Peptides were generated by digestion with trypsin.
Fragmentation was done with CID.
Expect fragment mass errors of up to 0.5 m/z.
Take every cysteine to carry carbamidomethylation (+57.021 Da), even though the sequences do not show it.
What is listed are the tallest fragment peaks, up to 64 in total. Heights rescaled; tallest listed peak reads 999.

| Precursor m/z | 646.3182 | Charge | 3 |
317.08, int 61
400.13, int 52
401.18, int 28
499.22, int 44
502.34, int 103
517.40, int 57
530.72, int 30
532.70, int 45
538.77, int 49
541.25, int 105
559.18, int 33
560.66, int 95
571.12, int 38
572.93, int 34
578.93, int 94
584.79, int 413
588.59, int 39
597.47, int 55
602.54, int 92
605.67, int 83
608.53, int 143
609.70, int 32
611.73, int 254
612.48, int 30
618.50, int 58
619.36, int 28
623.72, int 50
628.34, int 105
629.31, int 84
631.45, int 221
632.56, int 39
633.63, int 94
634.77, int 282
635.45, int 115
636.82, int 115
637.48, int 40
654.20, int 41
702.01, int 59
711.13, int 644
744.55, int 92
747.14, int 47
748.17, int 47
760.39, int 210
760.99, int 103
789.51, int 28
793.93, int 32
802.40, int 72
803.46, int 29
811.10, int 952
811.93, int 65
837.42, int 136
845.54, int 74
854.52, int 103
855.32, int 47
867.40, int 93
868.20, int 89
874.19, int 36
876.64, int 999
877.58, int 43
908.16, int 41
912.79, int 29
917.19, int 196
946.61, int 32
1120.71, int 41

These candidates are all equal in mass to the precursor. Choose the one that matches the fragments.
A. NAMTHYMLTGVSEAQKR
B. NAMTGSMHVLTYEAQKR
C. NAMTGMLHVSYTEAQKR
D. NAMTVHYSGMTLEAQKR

Candidate D. Series b and y, matched ions: 11 for A, 8 for B, 9 for C and 14 for D.

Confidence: 99%
Peak labels: 317.08 = b3; 499.22 = b5-H2O; 502.34 = y4; 541.25 = y14+++; 584.79 = y15+++; 597.47 = b11++; 608.53 = y16+++; 631.45 = y5; 632.56 = y5 isotope; 633.63 = y11-H2O++; 711.13 = y12++; 744.55 = y6; 760.39 = y13++; 811.10 = y14++; 845.54 = y7; 876.64 = y15++; 1120.71 = y10